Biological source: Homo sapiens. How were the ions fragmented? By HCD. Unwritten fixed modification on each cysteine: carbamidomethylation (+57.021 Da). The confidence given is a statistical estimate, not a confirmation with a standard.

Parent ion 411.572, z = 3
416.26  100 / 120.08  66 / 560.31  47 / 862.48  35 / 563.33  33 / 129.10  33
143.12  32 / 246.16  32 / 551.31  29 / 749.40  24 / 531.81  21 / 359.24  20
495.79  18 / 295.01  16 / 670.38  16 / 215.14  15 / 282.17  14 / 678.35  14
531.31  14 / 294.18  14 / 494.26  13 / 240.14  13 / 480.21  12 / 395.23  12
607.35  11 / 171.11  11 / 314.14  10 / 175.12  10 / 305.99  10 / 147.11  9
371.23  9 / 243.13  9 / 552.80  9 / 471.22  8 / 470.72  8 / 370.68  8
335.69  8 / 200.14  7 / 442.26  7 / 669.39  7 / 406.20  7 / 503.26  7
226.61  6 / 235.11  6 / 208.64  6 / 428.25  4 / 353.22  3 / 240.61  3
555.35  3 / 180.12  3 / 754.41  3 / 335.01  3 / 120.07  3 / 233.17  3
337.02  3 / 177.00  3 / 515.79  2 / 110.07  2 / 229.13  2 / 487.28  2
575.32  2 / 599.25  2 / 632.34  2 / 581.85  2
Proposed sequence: Q[Deamidated]IKLADFGLAR
Match probability: 0.65
Close rivals: Q[Deamidated]LKIADFGLAR (confidence 0.35)
Observed mass: 1231.694 Da
Ion assignments (best match):
  416.26 y(4)
  120.08 imm F
  862.48 y(8)
  563.33 y(5)
  143.12 internal-GL-CO
  246.16 y(2)
  749.40 y(7)
  359.24 y(3)
  495.79 y(9)^2
  670.38 b(6)
  215.14 a(2)
  282.17 y(5)^2
  678.35 y(6)
  171.11 internal-GL
  175.12 y(1)
  371.23 b(3)
  243.13 b(2)
  335.69 b(6)^2
  208.64 y(4)^2
  428.25 internal-KLAD
  353.22 b(3)-H2O
  555.35 b(5)
  180.12 y(3)^2
  229.13 y(2)-NH3
  487.28 y(9)-NH3^2